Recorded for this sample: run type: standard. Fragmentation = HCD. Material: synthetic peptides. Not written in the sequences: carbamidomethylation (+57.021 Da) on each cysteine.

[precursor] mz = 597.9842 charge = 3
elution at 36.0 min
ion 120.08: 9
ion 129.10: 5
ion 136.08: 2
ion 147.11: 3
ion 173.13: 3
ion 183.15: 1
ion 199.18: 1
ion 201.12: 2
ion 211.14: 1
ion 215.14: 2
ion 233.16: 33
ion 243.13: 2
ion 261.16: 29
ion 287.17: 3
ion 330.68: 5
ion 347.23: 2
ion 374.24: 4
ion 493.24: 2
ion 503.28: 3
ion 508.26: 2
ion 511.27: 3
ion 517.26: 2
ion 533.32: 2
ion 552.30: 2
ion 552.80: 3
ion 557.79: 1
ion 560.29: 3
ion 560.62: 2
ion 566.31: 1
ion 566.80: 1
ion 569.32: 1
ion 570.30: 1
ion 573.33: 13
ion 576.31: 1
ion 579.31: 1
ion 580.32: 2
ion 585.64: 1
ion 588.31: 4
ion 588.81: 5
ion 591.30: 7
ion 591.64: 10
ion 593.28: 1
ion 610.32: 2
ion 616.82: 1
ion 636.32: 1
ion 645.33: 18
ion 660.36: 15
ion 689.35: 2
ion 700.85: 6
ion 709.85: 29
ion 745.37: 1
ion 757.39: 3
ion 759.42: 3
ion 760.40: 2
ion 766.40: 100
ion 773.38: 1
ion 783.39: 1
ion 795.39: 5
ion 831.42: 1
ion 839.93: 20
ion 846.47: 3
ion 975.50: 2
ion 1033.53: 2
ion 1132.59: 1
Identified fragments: 147.11 = y1, 347.23 = y3, 573.33 = y5, 287.17 = y5++, 660.36 = y6, 330.68 = y6++, 759.42 = y7, 975.50 = y9, 552.30 = y10++, 616.82 = y11++, 645.33 = y12++, 709.85 = y13++, 766.40 = y14++, 511.27 = y14+++, 839.93 = y15++, 560.29 = y15+++, 261.16 = b2, 374.24 = b3, 503.28 = b4, 689.35 = b6, 1033.53 = b9, 517.26 = b9++, 1132.59 = b10, 566.80 = b10++, 610.32 = b11++, 129.10 = y1-H2O, 636.32 = y12-H2O++, 700.85 = y13-H2O++, 757.39 = y14-H2O++, 831.42 = y15-NH3++, 508.26 = b9-H2O++, 557.79 = b10-H2O++, 233.16 = a2, 173.13 = internal SL-CO, 201.12 = internal SL, 215.14 = internal LE-CO, 243.13 = internal LE, 120.08 = F immonium
Suggested sequence: LFLEGEKESVSPESLK 99%
Elemental formula: C80H130N18O28
Monoisotopic mass: 1790.9302 Da
Precursor error: +0.3 ppm
Intensity explained: 84%
Observed mass: 1790.931 Da
Stretches of unproven order: E8-S9, P12-E13, S14-L15